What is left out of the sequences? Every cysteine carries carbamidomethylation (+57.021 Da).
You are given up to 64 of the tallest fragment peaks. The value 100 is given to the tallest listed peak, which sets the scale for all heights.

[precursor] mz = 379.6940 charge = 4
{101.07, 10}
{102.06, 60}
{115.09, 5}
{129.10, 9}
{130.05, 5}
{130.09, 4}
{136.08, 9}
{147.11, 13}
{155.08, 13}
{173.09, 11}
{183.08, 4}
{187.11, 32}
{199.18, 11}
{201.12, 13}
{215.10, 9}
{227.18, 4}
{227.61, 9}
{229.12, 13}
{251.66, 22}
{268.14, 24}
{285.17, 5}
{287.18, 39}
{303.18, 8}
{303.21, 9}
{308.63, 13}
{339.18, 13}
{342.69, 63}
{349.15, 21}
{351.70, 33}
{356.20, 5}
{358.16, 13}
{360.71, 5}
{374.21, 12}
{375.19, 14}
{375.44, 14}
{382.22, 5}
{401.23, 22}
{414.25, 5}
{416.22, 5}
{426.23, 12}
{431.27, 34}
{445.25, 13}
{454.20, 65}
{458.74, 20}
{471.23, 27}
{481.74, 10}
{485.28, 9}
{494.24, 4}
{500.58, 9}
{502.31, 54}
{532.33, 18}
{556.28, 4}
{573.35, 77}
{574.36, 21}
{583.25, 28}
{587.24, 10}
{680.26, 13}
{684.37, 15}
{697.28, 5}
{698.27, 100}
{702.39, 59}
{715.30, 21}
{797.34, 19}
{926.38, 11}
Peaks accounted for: y1 = 147.11; y2 = 303.21; y3 = 431.27; y4 = 502.31; y4^2+ = 251.66; y5 = 573.35; y5^2+ = 287.18; y6 = 702.39; y6^2+ = 351.70; y7^2+ = 401.23; y8^2+ = 458.74; b2 = 285.17; b3 = 356.20; b4 = 471.23; b6 = 715.30; y1-H2O = 129.10; y1-NH3 = 130.09; y3-NH3 = 414.25; y4-NH3 = 485.28; y6-H2O = 684.37; y6-H2O^2+ = 342.69; b2-NH3 = 268.14; b3-NH3 = 339.18; b4-NH3 = 454.20; b4-NH3^2+ = 227.61; b5-NH3 = 583.25; b6-H2O = 697.28; b6-NH3 = 698.27; b6-H2O^2+ = 349.15; b7-NH3 = 797.34; b8-NH3 = 926.38; a1 = 101.07; prec-H2O^4+ = 375.19; prec-NH3^4+ = 375.44; int DV-CO = 187.11; int VE-CO = 201.12; int DV = 215.10; int VE = 229.12; imm. E = 102.06
Top hit: QRADEDVEAAQRK
Chance of being right: 99%
Modified residues: none; Chemical formula: C60H102N22O24; Explained intensity: 81%; Source protein: Differentially expressed in FDCP 6 homolog (DEF6, Q9H4E7); Position in protein: 520-532; Protein's organism: Homo sapiens; Residues the ladder does not order: Q1-R2

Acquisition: The biological material was derived from Homo sapiens. Proteins were subjected to digestion with trypsin. Fragmentation was carried out by HCD.